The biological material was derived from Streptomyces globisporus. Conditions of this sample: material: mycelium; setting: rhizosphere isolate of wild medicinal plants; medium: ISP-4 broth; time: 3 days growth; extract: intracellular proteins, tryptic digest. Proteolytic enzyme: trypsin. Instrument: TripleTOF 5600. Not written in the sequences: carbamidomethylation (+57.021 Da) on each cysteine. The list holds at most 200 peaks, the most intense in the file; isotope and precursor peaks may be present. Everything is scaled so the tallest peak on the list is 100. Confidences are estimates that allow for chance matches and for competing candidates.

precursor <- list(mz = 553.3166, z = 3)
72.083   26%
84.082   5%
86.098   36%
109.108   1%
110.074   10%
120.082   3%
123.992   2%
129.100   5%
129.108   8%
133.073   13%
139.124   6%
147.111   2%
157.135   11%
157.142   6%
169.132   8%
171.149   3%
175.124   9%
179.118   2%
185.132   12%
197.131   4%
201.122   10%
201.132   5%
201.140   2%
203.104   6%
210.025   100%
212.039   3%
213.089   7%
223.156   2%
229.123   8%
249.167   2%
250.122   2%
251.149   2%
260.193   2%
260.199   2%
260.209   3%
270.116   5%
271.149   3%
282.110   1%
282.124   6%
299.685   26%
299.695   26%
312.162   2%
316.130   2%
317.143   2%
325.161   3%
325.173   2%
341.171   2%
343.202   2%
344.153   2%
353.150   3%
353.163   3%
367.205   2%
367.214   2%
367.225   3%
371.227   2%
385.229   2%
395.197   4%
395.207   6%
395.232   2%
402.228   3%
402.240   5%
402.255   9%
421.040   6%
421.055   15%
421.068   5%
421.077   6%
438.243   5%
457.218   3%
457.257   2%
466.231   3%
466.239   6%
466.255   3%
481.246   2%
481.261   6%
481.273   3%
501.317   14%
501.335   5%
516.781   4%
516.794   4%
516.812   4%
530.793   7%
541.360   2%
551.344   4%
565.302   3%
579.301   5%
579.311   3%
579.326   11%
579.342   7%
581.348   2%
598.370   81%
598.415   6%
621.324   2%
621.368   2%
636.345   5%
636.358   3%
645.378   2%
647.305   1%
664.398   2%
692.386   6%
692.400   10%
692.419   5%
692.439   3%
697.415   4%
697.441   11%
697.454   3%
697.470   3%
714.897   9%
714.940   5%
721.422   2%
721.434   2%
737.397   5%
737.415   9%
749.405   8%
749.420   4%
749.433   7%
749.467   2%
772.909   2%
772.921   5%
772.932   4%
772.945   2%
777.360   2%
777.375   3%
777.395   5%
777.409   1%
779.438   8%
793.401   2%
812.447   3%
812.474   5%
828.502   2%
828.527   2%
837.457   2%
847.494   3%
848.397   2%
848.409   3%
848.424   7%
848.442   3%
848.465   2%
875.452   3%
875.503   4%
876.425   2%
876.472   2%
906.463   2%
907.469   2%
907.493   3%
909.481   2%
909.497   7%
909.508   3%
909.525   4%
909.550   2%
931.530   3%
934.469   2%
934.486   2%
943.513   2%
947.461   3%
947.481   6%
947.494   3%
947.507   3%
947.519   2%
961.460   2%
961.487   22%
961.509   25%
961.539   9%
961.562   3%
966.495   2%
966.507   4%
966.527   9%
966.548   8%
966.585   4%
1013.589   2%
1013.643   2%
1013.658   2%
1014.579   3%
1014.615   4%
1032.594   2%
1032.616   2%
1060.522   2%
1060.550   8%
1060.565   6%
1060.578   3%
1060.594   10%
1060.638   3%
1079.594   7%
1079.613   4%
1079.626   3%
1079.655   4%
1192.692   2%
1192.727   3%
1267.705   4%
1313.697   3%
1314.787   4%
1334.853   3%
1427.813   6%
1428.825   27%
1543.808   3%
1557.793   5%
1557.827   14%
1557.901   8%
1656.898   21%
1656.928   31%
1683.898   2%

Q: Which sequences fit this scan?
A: IASGHLLGPDVPVNLR
Probability correct: 0.99

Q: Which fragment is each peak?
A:
- Imm-V, 72.083
- Imm-L/I, 86.098
- Imm-H, 110.074
- a2, 157.135
- b2, 185.132
- y5 2+, 299.685
- int SGHL, 395.207
- y3, 402.240
- b5, 466.239
- b10 2+, 481.261
- y4, 501.317
- b11 2+, 530.793
- b6, 579.326
- y5-NH3, 581.348
- y5, 598.370
- b7, 692.400
- y6, 697.441
- a8, 721.434
- y14 2+, 737.415
- b8, 749.433
- y15 2+, 772.932
- y7, 812.474
- y8, 909.525
- b10-H2O, 943.513
- b10, 961.509
- y9, 966.527
- b11, 1060.565
- y10, 1079.613
- y11, 1192.692

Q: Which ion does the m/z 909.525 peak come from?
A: m/z 909.525 is due to y8, that is, the last 8 residues (PDVPVNLR), charge 1+.

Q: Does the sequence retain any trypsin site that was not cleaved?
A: No.

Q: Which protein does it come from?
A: Malate dehydrogenase (mdh, A0ABM9GRL2), residues 25 to 40.